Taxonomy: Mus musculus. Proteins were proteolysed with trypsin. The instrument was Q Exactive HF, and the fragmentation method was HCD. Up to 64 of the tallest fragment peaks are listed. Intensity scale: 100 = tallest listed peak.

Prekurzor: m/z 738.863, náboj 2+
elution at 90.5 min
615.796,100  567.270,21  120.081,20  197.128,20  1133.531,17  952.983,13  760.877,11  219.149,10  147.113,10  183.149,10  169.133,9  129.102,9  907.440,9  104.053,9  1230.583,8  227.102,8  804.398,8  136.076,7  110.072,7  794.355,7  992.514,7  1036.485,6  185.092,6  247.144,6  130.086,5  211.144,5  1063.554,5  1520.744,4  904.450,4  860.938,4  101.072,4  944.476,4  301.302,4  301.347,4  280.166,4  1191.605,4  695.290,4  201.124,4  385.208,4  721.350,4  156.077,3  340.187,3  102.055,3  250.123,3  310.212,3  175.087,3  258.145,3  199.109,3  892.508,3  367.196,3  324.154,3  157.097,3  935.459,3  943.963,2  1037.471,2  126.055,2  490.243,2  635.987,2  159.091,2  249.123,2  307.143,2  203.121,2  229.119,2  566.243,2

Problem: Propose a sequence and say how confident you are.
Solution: VFPPEIVEQMGCK - 99%

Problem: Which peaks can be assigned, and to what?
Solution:
- imm Q, 101.072
- imm E, 102.055
- imm M, 104.053
- imm F, 120.081
- y1-H2O, 129.102
- y1-NH3, 130.086
- y1, 147.113
- internal-PE-CO, 199.109
- internal-VE-CO, 201.124
- a2, 219.149
- internal-PE, 227.102
- internal-VE, 229.119
- b2, 247.144
- y2, 250.123
- y3, 307.143
- internal-PPE, 324.154
- internal-PEI, 340.187
- y5, 566.243
- y10²⁺, 567.270
- y11²⁺, 615.796
- y6, 695.290
- y7, 794.355
- y8, 907.440
- y9, 1036.485
- y10, 1133.531
- y11, 1230.583